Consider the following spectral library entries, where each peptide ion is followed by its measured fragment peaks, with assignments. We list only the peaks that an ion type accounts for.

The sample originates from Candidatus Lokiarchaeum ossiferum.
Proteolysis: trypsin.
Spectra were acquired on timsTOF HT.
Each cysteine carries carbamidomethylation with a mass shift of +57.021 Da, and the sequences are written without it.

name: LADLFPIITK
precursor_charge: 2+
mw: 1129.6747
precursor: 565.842
peaks:
  361.246: 88  # y3
  385.242: 93  # a4
  407.266: 76  # y7-H2O++
  413.239: 134  # b4
  471.295: 130  # LFPI internal
  557.340: 117  # parent-NH3++
  571.382: 1000  # y5
  657.365: 98  # b6
  718.453: 826  # y6
  752.442: 88  # b7-H2O
  831.528: 294  # y7
  946.562: 961  # y8
  1017.589: 139  # y9
How sure: very strong, 99%

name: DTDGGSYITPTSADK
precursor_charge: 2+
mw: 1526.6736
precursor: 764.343
peaks:
  262.136: 296  # y2
  314.092: 386  # b3-H2O
  533.179: 287  # b6
  618.310: 580  # y6
  656.302: 291  # y13++
  696.246: 194  # b7
  706.833: 226  # y14++
  719.352: 1000  # y7
  755.340: 277  # parent-H2O++
  832.444: 545  # y8
  910.378: 372  # b9
  1196.578: 171  # y12
  1197.575: 247  # y12 iso1
How sure: very strong, 99%

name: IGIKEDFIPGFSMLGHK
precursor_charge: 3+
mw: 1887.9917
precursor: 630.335
peaks:
  263.104: 57  # DF internal
  284.167: 53  # y2
  454.272: 55  # y4
  478.245: 67  # y9-H2O++
  478.744: 128  # y9-NH3++
  487.249: 935  # y9++
  520.242: 89  # KEDF internal
  541.329: 44  # b5
  585.325: 93  # y5
  617.320: 54  # y11++
  633.306: 114  # PGFSML internal
  656.366: 250  # b6
  672.350: 281  # y6
  785.421: 66  # b7-H2O
  803.428: 1000  # b7
  819.423: 124  # y7
  876.443: 248  # y8
  898.505: 70  # b8-H2O
  916.516: 630  # b8
  955.472: 105  # y9-H2O
  973.491: 876  # y9
How sure: very strong, 99%